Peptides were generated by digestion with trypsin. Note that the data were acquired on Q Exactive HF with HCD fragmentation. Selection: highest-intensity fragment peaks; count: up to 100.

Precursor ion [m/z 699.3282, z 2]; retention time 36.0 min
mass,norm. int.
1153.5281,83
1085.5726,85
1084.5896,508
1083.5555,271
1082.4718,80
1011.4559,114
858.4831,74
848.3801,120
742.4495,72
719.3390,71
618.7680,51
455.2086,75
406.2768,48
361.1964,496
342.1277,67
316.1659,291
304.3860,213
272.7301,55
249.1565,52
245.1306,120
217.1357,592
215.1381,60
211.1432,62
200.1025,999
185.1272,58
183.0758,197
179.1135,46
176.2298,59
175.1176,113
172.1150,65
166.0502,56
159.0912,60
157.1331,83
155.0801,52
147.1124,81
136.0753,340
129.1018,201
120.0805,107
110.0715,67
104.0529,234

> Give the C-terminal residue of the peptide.
It is arginine (R).

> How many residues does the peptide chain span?
12 residues in total.

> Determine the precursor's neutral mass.
1396.642 Da, which is the difference m/z − 1.00728 multiplied by 2.

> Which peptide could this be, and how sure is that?
MLAAYETAADWR
Match probability: 99%

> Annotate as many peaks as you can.
y1+ +R = 175.1176, y2+ +W = 361.1964, y6+ = 719.3390, y7+ +E = 848.3801, y8+ +Y = 1011.4559, y9+ +A = 1082.4718, y10+ +A = 1153.5281, b2+ +ML = 245.1306, b3+ +A = 316.1659, a2+ = 217.1357, internal-LA-CO = 157.1331, internal-LA = 185.1272, imm. M = 104.0529, imm. Y = 136.0753, imm. W = 159.0912

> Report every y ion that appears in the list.
y1, y2, y6, y7, y8, y9 and y10.

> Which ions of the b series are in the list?
b2 and b3.

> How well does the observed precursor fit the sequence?
The deviation from the calculated m/z of 699.3295 is -1.9 ppm.